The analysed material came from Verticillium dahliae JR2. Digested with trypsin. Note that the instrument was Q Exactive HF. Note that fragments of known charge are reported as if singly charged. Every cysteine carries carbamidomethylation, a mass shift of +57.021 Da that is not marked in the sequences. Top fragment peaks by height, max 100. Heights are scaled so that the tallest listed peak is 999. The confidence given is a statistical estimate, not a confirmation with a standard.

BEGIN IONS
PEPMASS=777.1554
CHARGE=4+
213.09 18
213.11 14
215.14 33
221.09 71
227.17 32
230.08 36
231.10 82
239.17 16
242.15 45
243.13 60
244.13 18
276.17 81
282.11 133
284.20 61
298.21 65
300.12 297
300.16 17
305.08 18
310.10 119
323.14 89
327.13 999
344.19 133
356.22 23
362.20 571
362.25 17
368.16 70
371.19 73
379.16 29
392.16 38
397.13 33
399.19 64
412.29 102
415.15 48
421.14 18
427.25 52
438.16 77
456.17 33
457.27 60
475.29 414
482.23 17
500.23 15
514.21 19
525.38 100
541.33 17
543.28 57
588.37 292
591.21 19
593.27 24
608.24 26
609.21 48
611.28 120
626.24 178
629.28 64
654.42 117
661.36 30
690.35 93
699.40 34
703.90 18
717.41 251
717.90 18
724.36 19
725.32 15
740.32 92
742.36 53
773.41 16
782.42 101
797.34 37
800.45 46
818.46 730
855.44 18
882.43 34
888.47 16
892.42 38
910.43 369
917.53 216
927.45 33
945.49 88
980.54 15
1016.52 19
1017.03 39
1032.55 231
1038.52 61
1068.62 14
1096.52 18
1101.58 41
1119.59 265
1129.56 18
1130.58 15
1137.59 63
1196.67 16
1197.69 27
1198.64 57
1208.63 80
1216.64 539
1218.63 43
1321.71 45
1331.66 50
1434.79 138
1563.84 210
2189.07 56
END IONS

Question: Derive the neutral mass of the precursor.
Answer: Evaluating 4 × (m/z − 1.00728) gives 3104.592 Da.

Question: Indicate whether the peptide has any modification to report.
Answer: Negative.

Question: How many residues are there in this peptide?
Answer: The peptide has 29 residues.

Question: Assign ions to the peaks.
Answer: 362.20 (y4) | 475.29 (y5 +I) | 588.37 (y6 +I) | 717.41 (y7 +E) | 818.46 (y8 +T) | 917.53 (y9 +V) | 1032.55 (y10 +D) | 1119.59 (y11 +S) | 1216.64 (y12 +P) | 1331.66 (y13 +D) | 221.09 (b2 +GY) | 368.16 (b3 +F) | 611.28 (b5 +KD) | 740.32 (b6 +E) | 797.34 (b7 +G) | 910.43 (b8 +I) | 1038.52 (b9 +K) | 1137.59 (b10 +V) | 1208.63 (b11 +A) | 1321.71 (b12 +L) | 661.36 (b12++) | 1434.79 (b13 +L) | 717.90 (b13++) | 1563.84 (b14 +E) | 782.42 (b14++) | 945.49 (b17++ +PND) | 2189.07 (b20 +PSD) | 344.19 (y4-H2O) | 457.27 (y5-H2O) | 699.40 (y7-H2O) | 800.45 (y8-H2O) | 1101.58 (y11-H2O) | 1198.64 (y12-H2O) | 593.27 (b5-H2O) | 892.42 (b8-H2O) | 773.41 (b14-H2O++) | 882.43 (a8) | 213.09 (int DP) | 215.14 (int LE-CO) | 227.17 (int LL) | 230.08 (int ND) | 231.10 (int TE) | 243.13 (int LE) | 244.13 (int KD) | 276.17 (int FK) | 282.11 (int DPS-H2O) | 284.20 (int VAL) | 300.12 (int DPS) | 300.16 (int EGI) | 327.13 (int PND) | 356.22 (int LLE) | 412.29 (int IKVA) | 415.15 (int DPSD) | 427.25 (int ALLE) | 456.17 (int EPND) | 500.23 (int PSDVT) | 626.24 (int PNDPSD) | 629.28 (int PSDVTE)

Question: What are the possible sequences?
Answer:
- GYFKDEGIKVALLEPNDPSDVTEIIGTGK - very strong, 99%

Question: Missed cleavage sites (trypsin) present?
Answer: Yes, 2: after K4 and K9.

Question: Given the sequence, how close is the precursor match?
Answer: The calculated m/z equals 777.1552; accordingly, the error equals +0.2 ppm.

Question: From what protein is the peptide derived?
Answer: Thiamine pyrimidine synthase (BJF96_g6495, A0AA45AKF8), residues 348 to 376 (shared; other genes: 1).

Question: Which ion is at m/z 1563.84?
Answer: m/z 1563.84: b14, the first 14 residues (GYFKDEGIKVALLE), charge 1+.